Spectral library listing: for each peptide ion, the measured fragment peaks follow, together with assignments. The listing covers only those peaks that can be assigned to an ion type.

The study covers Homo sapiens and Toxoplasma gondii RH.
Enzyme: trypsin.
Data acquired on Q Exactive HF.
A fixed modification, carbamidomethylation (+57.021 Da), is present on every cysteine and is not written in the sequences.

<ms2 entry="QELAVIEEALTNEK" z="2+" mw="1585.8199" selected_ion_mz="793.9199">
<m_z>129.10 240.10 258.11 354.17 371.19 373.17 390.20 425.20 442.23 491.25 523.29 604.33 675.37 784.90 804.41 894.45 915.44 933.45 1046.54 1127.58 1145.61 1216.66</m_z>
<relInt>42 67 105 217 131 35 64 217 66 218 145 152 258 168 345 127 155 595 1000 113 529 543</relInt>
<ion>"y1-H2O" "b2-H2O" "b2" "b3-NH3" "b3" "y3-NH3" "y3" "b4-NH3" "b4" "y4" "b5-H2O" "y5" "y6" "precursor-H2O^2+" "y7" "b8-H2O" "y8-H2O" "y8" "y9" "y10-H2O" "y10" "y11"</ion>
</ms2>
Posterior probability: 0.99

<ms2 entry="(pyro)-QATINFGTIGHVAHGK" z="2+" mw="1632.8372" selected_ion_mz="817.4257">
<m_z>266.11 284.12 341.19 369.22 379.20 397.21 648.36 658.31 705.38 808.42 919.51 958.51 976.53 1123.60 1220.63 1237.65</m_z>
<relInt>110 247 75 162 71 122 139 307 459 162 261 201 1000 677 248 789</relInt>
<ion>"b3-H2O" "b3" "y3" "a4" "b4-H2O" "b4" "y6" "b6" "y7" "precursor-H2O^2+" "y9" "y10-H2O" "y10" "y11" "y12-NH3" "y12"</ion>
</ms2>
Posterior probability: 0.99